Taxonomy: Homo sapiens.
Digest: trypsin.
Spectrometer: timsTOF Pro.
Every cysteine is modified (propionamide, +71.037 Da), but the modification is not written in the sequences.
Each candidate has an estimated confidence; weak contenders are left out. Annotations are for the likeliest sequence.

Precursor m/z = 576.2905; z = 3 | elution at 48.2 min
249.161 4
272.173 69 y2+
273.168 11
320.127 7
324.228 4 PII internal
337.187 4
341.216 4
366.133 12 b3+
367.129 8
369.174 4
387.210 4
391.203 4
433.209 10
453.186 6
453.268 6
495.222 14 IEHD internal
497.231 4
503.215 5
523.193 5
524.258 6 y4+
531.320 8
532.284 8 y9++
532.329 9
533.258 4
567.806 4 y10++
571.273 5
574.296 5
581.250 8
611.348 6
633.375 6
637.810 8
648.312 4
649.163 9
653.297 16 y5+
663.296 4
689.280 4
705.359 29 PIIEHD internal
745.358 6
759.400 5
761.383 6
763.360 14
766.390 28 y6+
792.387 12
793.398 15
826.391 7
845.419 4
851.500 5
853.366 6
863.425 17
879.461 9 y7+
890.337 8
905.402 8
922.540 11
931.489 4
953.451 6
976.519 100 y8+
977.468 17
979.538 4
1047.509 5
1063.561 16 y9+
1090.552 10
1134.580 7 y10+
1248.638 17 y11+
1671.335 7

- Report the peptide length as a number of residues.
  15 residues.

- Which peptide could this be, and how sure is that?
  SDYINASPIIEHDPR
Confidence: 0.99

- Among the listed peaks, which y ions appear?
  y2, y4, y5, y6, y7, y8, y9, y10 and y11.